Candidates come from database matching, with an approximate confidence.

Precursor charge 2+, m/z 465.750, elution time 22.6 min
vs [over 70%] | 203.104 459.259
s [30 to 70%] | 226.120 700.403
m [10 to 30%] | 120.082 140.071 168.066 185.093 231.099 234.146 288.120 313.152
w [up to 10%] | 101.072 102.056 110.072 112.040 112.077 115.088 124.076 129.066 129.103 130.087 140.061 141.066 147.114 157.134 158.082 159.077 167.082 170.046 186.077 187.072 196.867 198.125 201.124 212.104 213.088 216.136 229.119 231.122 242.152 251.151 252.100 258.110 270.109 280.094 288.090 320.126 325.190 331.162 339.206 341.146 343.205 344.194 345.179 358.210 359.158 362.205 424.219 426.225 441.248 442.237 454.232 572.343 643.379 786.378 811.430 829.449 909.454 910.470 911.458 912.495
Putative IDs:
1. TEQIPNTK, 65%
2. TEQPINTK, 10%
3. something unlisted, 25%
Measured neutral mass: 929.485 Da
Fragment assignments, taking the likeliest candidate:
mz,ion
459.259,y(4)
203.104,a(2)
700.403,y(6)
231.099,b(2)
313.152,PNT internal
572.343,y(5)
101.072,immonium Q
102.056,immonium E
129.103,y(1)-18
441.248,y(4)-18
359.158,b(3)
331.162,a(3)
325.190,IPN internal
362.205,y(3)
345.179,y(3)-17
147.114,y(1)
344.194,y(3)-18
341.146,b(3)-18
130.087,y(1)-17
258.110,EQ internal
213.088,b(2)-18
212.104,PN internal
829.449,y(7)
811.430,y(7)-18
242.152,QI internal
454.232,b(4)-18
339.206,QIP internal

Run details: Sample source (organism): Candida albicans. Recorded for this sample: material: isolated mitochondria; extract: FASP trypsin digest. The peptides come from proteins digested with trypsin. Fragmentation by HCD; spectra measured on LTQ Orbitrap Elite.